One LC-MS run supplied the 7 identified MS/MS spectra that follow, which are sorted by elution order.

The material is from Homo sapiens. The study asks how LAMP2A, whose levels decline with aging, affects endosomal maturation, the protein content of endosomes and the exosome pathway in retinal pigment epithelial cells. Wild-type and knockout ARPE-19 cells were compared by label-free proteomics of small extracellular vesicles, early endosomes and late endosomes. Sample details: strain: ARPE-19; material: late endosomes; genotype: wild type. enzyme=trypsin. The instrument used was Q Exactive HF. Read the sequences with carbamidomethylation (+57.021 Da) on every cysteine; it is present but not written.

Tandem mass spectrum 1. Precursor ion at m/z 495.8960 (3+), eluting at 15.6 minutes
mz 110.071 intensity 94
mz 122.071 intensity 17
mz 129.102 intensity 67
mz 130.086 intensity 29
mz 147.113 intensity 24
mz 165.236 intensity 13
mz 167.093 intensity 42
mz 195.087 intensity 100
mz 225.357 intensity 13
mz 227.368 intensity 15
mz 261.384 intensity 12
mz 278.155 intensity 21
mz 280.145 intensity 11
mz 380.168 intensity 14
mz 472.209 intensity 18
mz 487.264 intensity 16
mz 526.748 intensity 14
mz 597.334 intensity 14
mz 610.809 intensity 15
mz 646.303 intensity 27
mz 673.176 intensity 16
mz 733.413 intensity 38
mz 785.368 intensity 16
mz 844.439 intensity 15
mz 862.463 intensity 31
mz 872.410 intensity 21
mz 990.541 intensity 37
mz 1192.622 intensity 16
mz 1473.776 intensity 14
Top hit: GHAGGPHSNQHQMK
Est. probability: 0.99
Matched intensity: 61%
Labelled peaks:
m/z 147.113: y1
m/z 278.155: y2
m/z 785.368: y6
m/z 872.410: y7
m/z 646.303: y12(2+)
m/z 195.087: b2
m/z 380.168: b5
m/z 472.209: b10(2+)
m/z 129.102: y1-18
m/z 130.086: y1-17
m/z 167.093: a2
m/z 110.071: imm(H)

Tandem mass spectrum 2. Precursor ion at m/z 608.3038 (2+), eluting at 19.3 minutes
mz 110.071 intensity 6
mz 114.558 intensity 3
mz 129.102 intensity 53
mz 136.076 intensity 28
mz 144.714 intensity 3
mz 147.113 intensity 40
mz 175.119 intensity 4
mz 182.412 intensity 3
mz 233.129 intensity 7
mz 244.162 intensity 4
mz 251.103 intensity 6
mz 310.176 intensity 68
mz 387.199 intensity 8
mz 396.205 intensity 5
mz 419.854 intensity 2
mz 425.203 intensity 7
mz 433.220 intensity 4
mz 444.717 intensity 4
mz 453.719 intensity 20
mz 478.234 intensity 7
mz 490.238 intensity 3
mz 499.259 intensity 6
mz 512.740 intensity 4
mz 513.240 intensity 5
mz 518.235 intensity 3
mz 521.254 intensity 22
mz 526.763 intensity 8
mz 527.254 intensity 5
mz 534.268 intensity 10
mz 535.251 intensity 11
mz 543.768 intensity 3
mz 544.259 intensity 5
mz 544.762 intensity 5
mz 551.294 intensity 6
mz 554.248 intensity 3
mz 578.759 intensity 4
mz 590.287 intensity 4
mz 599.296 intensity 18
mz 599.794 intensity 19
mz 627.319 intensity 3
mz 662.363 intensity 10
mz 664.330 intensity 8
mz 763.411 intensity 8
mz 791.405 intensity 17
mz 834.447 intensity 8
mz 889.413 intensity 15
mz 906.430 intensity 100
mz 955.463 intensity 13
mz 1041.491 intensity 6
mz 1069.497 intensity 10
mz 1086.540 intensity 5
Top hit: REFTKEDYK
Est. probability: 0.99
Matched intensity: 75%
Labelled peaks:
m/z 147.113: y1
m/z 310.176: y2
m/z 425.203: y3
m/z 554.248: y4
m/z 433.220: b3
m/z 534.268: b4
m/z 662.363: b5
m/z 791.405: b6
m/z 396.205: b6(2+)
m/z 906.430: b7
m/z 453.719: b7(2+)
m/z 1069.497: b8
m/z 535.251: b8(2+)
m/z 129.102: y1-18
m/z 664.330: y5-18
m/z 1041.491: y8-18
m/z 387.199: b6-18(2+)
m/z 889.413: b7-17
m/z 444.717: b7-18(2+)
m/z 763.411: a6
m/z 599.296: precursor-18(2+)
m/z 599.794: precursor-17(2+)
m/z 136.076: imm(Y)

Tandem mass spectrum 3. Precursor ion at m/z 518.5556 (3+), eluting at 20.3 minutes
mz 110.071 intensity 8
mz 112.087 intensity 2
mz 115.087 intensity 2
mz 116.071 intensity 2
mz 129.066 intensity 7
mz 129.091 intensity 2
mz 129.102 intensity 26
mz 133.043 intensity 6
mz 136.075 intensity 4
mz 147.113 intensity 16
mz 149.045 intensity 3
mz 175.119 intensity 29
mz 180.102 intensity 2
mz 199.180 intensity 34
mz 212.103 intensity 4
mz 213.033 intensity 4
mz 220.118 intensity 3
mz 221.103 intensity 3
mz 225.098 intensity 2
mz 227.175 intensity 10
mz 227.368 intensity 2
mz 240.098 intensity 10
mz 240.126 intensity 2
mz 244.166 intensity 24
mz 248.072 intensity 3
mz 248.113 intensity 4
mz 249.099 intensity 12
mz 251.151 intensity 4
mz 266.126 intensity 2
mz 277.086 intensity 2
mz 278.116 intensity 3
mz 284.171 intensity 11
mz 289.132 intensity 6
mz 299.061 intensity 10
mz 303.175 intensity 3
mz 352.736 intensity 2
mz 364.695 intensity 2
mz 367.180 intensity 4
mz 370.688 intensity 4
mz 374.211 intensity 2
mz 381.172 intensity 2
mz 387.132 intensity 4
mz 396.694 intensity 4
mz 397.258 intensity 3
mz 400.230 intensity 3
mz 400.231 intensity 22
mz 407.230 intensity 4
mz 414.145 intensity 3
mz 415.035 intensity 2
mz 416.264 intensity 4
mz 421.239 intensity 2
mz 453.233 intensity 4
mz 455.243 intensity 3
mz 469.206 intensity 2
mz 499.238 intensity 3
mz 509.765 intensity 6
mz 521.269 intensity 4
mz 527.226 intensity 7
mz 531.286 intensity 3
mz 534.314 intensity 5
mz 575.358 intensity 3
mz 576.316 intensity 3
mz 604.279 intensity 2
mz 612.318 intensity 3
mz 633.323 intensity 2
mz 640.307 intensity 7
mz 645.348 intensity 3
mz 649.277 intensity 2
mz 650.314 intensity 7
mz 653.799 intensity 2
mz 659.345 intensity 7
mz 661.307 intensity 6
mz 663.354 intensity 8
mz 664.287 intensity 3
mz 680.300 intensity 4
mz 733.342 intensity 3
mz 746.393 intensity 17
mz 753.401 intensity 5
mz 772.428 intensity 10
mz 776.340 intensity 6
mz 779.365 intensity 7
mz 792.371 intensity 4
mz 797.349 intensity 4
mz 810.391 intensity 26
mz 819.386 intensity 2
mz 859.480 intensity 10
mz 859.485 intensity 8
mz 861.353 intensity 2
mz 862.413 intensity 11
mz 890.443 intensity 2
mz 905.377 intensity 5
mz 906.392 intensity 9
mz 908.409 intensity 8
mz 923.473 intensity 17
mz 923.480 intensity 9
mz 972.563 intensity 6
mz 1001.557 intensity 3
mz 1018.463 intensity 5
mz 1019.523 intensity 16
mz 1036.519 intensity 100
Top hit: SCCKLEDCTPQR
Est. probability: 0.90
Matched intensity: 13%
Labelled peaks:
m/z 175.119: y1
m/z 303.175: y2
m/z 400.231: y3
m/z 661.307: y5
m/z 776.340: y6
m/z 905.377: y7
m/z 1018.463: y8
m/z 653.799: y10(2+)
m/z 248.072: b2
m/z 649.277: b5
m/z 112.087: imm(R-17)
m/z 133.043: imm(C(cam))

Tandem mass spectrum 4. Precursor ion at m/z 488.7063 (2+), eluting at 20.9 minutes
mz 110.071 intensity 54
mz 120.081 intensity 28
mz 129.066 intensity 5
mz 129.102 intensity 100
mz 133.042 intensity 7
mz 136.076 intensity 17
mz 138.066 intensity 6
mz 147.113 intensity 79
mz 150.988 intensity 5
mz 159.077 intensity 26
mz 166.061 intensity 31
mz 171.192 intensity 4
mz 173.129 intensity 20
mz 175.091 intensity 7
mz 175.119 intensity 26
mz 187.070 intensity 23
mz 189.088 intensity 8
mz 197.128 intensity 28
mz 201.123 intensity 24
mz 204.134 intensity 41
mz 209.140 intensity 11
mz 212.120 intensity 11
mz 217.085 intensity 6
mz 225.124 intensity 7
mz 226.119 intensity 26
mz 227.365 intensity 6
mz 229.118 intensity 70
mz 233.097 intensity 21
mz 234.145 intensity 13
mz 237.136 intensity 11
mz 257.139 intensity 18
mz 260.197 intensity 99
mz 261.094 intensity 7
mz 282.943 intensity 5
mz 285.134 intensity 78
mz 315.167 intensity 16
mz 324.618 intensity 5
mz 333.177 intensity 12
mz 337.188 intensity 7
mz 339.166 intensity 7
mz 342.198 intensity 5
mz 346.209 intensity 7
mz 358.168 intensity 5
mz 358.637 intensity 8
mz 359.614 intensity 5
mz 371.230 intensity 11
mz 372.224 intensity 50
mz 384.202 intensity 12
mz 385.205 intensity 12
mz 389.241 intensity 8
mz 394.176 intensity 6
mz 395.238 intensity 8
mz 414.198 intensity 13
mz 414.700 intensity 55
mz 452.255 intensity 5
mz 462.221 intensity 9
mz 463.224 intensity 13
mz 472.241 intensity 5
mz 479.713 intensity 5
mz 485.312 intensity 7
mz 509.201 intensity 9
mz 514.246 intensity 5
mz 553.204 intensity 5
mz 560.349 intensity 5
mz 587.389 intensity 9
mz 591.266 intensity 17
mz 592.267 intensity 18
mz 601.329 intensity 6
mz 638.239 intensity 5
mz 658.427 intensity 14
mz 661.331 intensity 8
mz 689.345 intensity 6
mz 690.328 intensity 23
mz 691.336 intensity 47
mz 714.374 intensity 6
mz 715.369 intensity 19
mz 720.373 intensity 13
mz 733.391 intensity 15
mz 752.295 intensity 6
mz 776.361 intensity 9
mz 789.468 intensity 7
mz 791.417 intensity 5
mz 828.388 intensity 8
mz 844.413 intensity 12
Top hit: (-17.03)-QLNEDCSK
Est. probability: 0.90
Matched intensity: 18%
Labelled peaks:
m/z 147.113: y1
m/z 234.145: y2
m/z 394.176: y3
m/z 509.201: y4
m/z 638.239: y5
m/z 752.295: y6
m/z 225.124: b2
m/z 339.166: b3
m/z 129.102: y1-18
m/z 197.128: a2
m/z 133.042: imm(C(cam))

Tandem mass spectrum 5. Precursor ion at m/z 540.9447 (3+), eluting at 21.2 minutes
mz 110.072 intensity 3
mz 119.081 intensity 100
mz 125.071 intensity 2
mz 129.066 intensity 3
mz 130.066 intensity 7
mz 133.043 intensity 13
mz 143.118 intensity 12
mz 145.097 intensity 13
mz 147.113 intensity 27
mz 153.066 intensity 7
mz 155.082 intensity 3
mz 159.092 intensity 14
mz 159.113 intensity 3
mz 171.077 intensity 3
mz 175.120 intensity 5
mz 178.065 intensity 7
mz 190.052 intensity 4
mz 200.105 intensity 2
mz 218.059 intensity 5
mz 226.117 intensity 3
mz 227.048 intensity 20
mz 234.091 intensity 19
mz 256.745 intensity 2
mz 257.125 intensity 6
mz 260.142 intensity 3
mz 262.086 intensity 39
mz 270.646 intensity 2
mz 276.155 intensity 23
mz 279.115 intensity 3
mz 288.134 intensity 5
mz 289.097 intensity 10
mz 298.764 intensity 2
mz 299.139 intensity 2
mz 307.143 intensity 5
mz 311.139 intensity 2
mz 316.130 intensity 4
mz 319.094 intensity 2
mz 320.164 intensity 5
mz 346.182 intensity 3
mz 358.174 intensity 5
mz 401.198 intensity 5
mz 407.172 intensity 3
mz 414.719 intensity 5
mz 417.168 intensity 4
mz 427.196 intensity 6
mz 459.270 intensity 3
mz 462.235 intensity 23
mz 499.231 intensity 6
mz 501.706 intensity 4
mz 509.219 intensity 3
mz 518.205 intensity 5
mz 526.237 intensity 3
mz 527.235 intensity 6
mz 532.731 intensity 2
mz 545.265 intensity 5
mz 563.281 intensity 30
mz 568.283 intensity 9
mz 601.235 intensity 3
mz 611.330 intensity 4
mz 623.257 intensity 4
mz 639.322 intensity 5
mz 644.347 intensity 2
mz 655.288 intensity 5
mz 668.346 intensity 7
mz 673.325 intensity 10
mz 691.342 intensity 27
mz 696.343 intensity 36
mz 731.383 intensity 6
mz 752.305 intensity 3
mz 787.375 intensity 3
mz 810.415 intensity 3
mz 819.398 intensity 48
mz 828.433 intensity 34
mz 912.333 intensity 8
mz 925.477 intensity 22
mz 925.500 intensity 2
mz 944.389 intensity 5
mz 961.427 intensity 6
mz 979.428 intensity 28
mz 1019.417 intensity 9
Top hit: DRAPGAAGPPSGQIGNR
Est. probability: 0.99
Matched intensity: 18%
Labelled peaks:
m/z 175.120: y1
m/z 346.182: y3
m/z 459.270: y4
m/z 644.347: y6
m/z 731.383: y7
m/z 828.433: y8
m/z 414.719: y8(2+)
m/z 925.477: y9
m/z 568.283: b6
m/z 639.322: b7
m/z 320.164: b7(2+)
m/z 696.343: b8
m/z 810.415: y8-18
m/z 611.330: a7
m/z 668.346: a8

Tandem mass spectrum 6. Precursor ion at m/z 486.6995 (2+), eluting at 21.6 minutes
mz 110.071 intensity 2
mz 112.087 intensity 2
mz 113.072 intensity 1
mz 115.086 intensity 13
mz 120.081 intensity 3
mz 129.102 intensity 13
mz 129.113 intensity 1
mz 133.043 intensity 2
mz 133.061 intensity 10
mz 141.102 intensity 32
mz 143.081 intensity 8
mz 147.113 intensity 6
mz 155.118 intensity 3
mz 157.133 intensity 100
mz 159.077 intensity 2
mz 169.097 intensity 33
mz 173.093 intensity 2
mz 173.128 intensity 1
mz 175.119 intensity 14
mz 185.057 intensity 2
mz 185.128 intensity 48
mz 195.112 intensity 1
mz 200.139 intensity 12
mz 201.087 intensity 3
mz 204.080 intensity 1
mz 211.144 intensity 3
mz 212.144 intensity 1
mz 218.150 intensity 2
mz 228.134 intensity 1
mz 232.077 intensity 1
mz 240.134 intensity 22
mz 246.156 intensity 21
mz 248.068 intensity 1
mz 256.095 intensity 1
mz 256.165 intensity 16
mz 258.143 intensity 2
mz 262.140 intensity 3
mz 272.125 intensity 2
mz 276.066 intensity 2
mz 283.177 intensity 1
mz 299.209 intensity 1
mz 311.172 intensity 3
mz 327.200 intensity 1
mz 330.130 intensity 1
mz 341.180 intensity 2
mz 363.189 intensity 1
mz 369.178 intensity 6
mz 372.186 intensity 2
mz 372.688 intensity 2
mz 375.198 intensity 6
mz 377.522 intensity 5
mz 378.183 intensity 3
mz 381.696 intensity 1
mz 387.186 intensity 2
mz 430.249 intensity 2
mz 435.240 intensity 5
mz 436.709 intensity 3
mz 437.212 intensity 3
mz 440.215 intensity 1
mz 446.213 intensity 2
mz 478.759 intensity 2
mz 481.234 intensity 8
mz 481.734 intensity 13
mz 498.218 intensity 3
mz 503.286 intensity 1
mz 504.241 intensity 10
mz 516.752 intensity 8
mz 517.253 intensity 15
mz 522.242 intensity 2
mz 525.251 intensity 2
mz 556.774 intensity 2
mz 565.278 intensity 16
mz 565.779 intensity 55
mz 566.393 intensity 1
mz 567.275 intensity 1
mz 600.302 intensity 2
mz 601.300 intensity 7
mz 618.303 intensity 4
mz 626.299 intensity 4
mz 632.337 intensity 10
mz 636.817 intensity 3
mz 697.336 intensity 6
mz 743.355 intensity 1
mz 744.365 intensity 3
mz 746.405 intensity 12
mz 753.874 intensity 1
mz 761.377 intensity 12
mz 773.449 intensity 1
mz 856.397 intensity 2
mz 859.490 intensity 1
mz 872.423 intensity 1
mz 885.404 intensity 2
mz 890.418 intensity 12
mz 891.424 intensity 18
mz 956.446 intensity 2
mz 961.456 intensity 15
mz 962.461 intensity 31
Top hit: DCATFCAK
Est. probability: 0.90
Matched intensity: 8%
Labelled peaks:
m/z 147.113: y1
m/z 218.150: y2
m/z 378.183: y3
m/z 525.251: y4
m/z 626.299: y5
m/z 697.336: y6
m/z 276.066: b2
m/z 129.102: y1-18
m/z 200.139: y2-18
m/z 248.068: a2
m/z 120.081: imm(F)
m/z 133.043: imm(C(cam))
Likely interfering peptide: ALAAPAAEEKEEAR [z=3] - y1 175.119, b2 185.128, y2 246.156, b3 256.165, y3 375.198, y4 504.241, y5 632.337, y6 761.377, y8 961.456

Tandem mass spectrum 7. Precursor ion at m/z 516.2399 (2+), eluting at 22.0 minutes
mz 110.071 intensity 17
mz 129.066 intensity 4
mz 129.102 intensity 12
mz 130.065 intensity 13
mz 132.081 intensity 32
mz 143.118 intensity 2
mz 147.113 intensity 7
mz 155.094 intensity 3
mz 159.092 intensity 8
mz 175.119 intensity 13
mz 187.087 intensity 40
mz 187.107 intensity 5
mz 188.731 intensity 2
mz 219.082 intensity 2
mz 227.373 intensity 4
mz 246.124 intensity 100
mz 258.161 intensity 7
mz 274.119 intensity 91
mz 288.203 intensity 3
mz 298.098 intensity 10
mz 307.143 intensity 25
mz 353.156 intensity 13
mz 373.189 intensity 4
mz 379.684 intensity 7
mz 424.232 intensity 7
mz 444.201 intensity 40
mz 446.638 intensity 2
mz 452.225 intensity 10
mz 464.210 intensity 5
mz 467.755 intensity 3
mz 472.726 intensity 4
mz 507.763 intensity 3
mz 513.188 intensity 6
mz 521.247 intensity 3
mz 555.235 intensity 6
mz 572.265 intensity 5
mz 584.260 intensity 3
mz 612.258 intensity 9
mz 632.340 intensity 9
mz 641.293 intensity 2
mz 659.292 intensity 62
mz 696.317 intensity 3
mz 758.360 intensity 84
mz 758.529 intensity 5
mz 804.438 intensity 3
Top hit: SWVSQHCK
Est. probability: 0.99
Matched intensity: 75%
Labelled peaks:
m/z 147.113: y1
m/z 307.143: y2
m/z 444.201: y3
m/z 572.265: y4
m/z 659.292: y5
m/z 758.360: y6
m/z 379.684: y6(2+)
m/z 472.726: y7(2+)
m/z 274.119: b2
m/z 373.189: b3
m/z 129.102: y1-18
m/z 555.235: y4-17
m/z 464.210: y7-17(2+)
m/z 246.124: a2
m/z 187.107: VS internal
m/z 298.098: HC internal
m/z 353.156: SQH internal
m/z 452.225: VSQH internal
m/z 513.188: SQHC internal
m/z 110.071: imm(H)
m/z 159.092: imm(W)